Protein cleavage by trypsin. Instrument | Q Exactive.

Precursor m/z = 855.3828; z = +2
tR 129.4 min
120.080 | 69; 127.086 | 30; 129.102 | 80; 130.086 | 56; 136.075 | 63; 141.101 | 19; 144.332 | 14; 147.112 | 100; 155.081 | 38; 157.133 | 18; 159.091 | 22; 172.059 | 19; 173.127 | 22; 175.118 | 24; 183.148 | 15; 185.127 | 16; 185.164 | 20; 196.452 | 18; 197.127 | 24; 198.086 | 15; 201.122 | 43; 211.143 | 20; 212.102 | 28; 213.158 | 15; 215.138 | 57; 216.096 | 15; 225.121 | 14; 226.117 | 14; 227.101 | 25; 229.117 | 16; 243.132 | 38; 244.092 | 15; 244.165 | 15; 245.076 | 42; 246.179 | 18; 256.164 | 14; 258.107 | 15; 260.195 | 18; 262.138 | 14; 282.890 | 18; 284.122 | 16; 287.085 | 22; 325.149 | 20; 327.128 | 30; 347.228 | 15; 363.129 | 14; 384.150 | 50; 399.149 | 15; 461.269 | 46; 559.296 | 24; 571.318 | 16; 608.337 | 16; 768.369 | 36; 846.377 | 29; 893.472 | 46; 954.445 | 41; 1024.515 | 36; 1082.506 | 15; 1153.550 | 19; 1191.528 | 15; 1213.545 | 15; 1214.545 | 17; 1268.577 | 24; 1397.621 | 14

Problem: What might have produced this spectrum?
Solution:
1. GTGPEDEMSTMLNSIK: 90%

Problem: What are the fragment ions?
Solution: 129.102 -> y1-18; 130.086 -> y1-17; 147.112 -> y1; 198.086 -> b3-18; 216.096 -> b3; 260.195 -> y2; 284.122 -> internal GPE; 347.228 -> y3; 399.149 -> internal GPED; 461.269 -> y4; 846.377 -> p-18(2+); 893.472 -> y8; 1024.515 -> y9; 1153.550 -> y10; 1268.577 -> y11; 1397.621 -> y12